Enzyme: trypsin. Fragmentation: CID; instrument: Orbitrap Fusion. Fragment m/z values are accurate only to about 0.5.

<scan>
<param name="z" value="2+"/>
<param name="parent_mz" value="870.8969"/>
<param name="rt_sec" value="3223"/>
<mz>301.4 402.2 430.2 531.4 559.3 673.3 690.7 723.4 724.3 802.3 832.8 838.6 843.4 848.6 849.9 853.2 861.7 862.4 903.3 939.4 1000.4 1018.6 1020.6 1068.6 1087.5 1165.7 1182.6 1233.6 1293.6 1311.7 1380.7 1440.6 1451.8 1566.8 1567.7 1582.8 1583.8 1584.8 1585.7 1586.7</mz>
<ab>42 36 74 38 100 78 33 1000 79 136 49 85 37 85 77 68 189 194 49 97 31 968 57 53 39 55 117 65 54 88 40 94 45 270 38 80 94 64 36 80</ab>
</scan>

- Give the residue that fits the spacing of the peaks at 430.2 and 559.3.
  Here the gap is 129.1, a match for glutamate (E) with its residue mass of 129.0.

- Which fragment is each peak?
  [(301.4, "b1"), (402.2, "a2"), (430.2, "b2"), (531.4, "a3"), (559.3, "b3"), (673.3, "b4"), (723.4, "y6"), (724.3, "y6 iso1"), (802.3, "b5"), (838.6, "y7"), (861.7, "parent-H2O++"), (903.3, "b6"), (939.4, "y8"), (1000.4, "b7-H2O"), (1018.6, "b7"), (1068.6, "y9"), (1087.5, "b8-H2O"), (1165.7, "y10-NH3"), (1182.6, "y10"), (1233.6, "b9"), (1293.6, "y11-H2O"), (1311.7, "y11"), (1380.7, "b10"), (1440.6, "y12"), (1451.8, "b11"), (1566.8, "b12"), (1567.7, "b12 iso1")]

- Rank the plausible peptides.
  [+229.1629]-AEENETDSQFADR
Probability correct: 0.99